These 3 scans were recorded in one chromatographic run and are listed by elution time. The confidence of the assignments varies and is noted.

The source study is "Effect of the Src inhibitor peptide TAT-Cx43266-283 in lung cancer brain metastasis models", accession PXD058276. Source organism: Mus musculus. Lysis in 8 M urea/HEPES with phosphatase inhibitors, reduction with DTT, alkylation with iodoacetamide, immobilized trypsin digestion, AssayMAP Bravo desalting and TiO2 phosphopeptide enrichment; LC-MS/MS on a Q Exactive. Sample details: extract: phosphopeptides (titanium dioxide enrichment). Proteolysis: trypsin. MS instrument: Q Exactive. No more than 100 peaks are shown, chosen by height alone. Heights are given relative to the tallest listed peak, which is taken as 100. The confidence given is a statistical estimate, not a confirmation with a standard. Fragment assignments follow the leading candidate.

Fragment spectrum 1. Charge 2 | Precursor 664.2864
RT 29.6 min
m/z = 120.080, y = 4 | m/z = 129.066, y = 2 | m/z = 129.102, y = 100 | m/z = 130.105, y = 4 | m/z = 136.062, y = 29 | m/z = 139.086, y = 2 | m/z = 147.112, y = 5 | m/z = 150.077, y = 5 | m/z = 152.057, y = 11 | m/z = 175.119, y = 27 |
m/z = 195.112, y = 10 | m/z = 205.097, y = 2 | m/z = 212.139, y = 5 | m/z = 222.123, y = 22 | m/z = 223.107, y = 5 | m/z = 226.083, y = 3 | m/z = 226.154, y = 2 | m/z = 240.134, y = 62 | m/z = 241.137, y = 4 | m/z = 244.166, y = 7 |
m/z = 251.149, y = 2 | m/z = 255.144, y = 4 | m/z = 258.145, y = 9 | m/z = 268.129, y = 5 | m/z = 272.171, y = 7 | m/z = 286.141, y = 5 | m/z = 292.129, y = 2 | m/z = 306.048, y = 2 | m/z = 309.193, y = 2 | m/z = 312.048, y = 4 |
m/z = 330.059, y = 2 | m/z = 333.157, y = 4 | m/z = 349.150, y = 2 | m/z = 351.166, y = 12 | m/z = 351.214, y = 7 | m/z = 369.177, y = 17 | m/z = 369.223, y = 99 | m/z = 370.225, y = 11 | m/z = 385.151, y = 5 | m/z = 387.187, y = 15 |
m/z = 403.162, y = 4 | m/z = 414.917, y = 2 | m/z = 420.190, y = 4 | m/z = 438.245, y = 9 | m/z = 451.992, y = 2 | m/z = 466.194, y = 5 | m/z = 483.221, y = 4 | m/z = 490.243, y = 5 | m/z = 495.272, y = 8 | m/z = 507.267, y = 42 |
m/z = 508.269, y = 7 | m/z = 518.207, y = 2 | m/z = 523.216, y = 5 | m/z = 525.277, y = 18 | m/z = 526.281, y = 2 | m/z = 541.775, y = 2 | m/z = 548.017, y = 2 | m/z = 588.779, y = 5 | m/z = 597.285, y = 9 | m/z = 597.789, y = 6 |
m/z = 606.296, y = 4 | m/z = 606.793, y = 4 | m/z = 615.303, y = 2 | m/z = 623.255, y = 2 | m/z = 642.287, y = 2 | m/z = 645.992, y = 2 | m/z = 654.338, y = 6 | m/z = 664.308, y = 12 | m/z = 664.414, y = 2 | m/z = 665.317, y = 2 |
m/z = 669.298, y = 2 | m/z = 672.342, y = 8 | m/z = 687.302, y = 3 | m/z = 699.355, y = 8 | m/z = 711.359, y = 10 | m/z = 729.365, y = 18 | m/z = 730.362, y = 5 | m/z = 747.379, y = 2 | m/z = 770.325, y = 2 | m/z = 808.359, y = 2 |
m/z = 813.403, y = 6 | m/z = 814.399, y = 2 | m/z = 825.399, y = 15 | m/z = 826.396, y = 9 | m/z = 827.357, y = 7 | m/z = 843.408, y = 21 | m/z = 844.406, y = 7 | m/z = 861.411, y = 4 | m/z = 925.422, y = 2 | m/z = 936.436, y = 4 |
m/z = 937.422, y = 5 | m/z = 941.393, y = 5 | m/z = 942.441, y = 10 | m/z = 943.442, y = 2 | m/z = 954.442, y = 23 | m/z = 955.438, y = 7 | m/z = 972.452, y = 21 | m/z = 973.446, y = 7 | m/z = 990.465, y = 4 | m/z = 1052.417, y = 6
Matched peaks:
immonium F: 120.08
y1: 175.12
int. PP: 195.11
int. GF: 205.10
b2-H2O: 240.13
b2-H2O 13C: 241.14
y2-NH3: 255.14
b2: 258.15
y2: 272.17
int. GFS: 292.13
y3-H2O: 351.21
b3-H2O: 369.18
y3: 369.22
y3 13C: 370.23
b3: 387.19
y4-H3PO4: 438.25
b4-H2O: 483.22
y4-H2O: 518.21
y5-H3PO4: 525.28
y5-H3PO4 13C: 526.28
parent-H3PO4++: 615.30
y5: 623.26
y6-H3PO4: 672.34
b6-H2O: 687.30
y7-H3PO4: 729.37
y7-H3PO4 13C: 730.36
y6: 770.33
y7: 827.36
y8-H3PO4: 843.41
y8-H3PO4 13C: 844.41
y8: 941.39
y9-H3PO4: 972.45
y9-H2O: 1052.42
Matches:
1) EKENGFSS(ph)PPR - very strong
Monoisotopic mass: 1326.5605 Da; Bonds covered: 8 of 10; Species: Mus musculus

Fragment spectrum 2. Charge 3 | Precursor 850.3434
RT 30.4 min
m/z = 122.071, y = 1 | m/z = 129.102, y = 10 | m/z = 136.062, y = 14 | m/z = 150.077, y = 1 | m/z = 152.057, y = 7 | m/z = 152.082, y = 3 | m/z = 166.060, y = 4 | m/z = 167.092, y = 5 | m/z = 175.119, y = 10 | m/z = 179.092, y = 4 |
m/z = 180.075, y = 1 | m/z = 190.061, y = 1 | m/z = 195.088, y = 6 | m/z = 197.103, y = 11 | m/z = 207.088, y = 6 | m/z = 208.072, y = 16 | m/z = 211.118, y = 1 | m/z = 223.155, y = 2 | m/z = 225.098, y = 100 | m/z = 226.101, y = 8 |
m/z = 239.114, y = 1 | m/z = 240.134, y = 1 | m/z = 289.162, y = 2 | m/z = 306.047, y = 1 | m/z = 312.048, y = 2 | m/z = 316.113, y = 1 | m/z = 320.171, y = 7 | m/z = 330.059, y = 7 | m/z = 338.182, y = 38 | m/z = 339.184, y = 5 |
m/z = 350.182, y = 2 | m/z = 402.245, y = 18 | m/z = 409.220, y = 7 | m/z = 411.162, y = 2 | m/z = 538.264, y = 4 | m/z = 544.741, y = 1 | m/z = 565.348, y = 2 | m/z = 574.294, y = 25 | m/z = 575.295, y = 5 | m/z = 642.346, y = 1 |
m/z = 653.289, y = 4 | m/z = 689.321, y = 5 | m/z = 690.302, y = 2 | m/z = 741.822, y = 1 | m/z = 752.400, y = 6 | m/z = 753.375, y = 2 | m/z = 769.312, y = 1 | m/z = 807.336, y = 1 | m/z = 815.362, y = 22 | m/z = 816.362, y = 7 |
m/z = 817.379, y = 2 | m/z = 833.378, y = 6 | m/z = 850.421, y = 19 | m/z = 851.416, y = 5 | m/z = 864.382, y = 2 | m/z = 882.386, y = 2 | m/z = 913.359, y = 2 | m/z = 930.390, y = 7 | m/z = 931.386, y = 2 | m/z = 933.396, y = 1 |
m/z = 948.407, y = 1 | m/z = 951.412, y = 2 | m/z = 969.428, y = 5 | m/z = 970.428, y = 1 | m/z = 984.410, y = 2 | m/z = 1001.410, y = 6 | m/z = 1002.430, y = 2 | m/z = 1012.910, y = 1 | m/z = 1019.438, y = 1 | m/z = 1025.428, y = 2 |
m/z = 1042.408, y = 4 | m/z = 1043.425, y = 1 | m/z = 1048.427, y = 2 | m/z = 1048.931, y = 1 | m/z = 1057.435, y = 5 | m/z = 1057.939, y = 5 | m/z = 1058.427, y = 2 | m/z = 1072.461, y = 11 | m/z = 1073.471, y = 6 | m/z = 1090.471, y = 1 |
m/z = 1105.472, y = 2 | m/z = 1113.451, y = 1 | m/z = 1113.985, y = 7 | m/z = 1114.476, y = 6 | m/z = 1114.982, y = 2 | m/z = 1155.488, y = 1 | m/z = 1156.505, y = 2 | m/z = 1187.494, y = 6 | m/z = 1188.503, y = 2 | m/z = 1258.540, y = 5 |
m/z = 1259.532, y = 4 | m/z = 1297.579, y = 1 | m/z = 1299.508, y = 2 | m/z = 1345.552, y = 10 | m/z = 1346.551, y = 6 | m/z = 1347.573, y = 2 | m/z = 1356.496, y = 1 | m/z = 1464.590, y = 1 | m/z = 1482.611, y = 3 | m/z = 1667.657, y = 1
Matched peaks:
y1: 175.12
a2: 197.10
b2-H2O: 207.09
int. TH-CO: 211.12
b2: 225.10
b2 13C: 226.10
int. TH: 239.11
y2: 289.16
int. AED: 316.11
b3-H2O: 320.17
b3: 338.18
b3 13C: 339.18
y3: 402.25
b4: 409.22
int. HSAD: 411.16
b5: 538.26
b10-H2O++: 544.74
y5: 574.29
y5 13C: 575.30
b6: 653.29
y6: 689.32
b13++: 690.30
y8-H3PO4: 815.36
y8-H3PO4 13C: 816.36
y9-H3PO4: 930.39
y9-H3PO4 13C: 931.39
b9-H2O: 951.41
b9: 969.43
b9 13C: 970.43
y21-H3PO4++: 1057.44
y21-H3PO4++ 13C: 1057.94
y11-H3PO4: 1072.46
y11-H3PO4 13C: 1073.47
y22-H3PO4++: 1113.99
y12-H3PO4: 1187.49
y12-H3PO4 13C: 1188.50
y13-H3PO4: 1258.54
y14-H3PO4: 1345.55
y14-H3PO4 13C: 1346.55
y13: 1356.50
y15-H3PO4: 1482.61
Matches:
1) SHLAEDSQTHSADAADGS(ph)DGDLNR - strong
2) SHLAEDSQTHS(ph)ADAADGSDGDLNR - very weak
Monoisotopic mass: 2548.0099 Da; Bonds covered: 13 of 23; Species: Mus musculus

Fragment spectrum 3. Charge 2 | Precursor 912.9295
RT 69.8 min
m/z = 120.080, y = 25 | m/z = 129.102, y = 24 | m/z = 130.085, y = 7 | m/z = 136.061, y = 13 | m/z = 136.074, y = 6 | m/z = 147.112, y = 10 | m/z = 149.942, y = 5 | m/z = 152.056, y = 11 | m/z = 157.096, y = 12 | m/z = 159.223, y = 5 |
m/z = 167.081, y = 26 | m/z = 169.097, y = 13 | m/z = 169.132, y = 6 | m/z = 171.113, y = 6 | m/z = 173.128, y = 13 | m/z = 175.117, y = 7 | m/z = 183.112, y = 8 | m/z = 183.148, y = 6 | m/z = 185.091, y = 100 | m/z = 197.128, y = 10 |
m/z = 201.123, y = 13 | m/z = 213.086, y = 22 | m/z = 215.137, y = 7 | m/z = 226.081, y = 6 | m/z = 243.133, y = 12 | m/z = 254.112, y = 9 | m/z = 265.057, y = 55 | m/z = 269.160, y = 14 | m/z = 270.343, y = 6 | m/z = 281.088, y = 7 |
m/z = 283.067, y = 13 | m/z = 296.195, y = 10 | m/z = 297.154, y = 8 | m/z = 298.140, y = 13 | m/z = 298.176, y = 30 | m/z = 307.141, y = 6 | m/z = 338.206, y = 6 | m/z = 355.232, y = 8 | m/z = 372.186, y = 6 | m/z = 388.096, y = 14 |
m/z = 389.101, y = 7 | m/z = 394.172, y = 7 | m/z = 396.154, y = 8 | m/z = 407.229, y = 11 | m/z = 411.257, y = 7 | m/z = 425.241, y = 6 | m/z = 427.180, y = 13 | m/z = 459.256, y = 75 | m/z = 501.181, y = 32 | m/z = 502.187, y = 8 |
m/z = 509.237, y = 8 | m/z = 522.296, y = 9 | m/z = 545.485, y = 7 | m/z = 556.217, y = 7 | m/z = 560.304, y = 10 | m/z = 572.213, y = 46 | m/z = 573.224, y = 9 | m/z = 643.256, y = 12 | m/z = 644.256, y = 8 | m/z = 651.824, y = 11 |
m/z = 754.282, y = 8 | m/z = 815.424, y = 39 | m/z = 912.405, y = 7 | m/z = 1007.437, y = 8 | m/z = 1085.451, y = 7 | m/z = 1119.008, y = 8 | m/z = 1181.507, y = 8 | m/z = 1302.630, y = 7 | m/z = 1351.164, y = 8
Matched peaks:
immonium F: 120.08
y1-H2O: 129.10
y1-NH3: 130.09
y1: 147.11
a2: 197.13
int. LSP: 298.18
b3: 338.21
b4-H2O: 407.23
int. LLSP: 411.26
b4: 425.24
y4: 459.26
b5: 522.30
y5: 560.30
y13-H3PO4++: 651.82
y8: 815.42
y13-H3PO4: 1302.63
Matches:
1) (pyro)-QLLSPSSFS(ph)PSATPSQK - weak
2) (pyro)-QLLSPSS(ph)FSPSATPSQK - very weak
3) (pyro)-QLLSPS(ph)SFSPSATPSQK - very weak
Species: Mus musculus